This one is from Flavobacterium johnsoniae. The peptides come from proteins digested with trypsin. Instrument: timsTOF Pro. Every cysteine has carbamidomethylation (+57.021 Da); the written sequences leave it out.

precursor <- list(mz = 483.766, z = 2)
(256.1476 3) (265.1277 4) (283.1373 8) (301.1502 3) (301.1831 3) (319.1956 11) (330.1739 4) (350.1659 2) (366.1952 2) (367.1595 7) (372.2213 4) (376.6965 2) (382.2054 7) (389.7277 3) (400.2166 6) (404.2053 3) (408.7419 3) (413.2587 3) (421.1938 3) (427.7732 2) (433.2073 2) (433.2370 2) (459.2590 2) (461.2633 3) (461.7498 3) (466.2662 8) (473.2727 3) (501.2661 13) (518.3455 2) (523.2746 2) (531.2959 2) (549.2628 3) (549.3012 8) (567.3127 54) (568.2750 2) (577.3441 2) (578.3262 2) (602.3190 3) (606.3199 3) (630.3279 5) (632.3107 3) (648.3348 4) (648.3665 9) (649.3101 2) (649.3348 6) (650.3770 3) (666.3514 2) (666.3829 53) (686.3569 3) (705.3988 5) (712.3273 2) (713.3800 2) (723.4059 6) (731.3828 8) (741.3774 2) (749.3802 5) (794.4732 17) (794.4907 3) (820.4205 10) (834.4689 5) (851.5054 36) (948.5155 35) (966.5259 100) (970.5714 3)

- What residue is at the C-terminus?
  Lysine, written K.

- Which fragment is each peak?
  319.1956 (y3) | 466.2662 (y4) | 567.3127 (y5) | 666.3829 (y6) | 794.4732 (y7) | 851.5054 (y8) | 301.1502 (b3) | 400.2166 (b4) | 501.2661 (b5) | 648.3348 (b6) | 749.3802 (b7) | 820.4205 (b8) | 301.1831 (y3-H2O) | 549.3012 (y5-H2O) | 648.3665 (y6-H2O) | 834.4689 (y8-NH3) | 283.1373 (b3-H2O) | 382.2054 (b4-H2O) | 630.3279 (b6-H2O) | 366.1952 (b7-H2O^2) | 372.2213 (a4) | 473.2727 (a5) | 966.5259 (parent)

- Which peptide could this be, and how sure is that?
  - N(deam)GKVTFTAK [98%]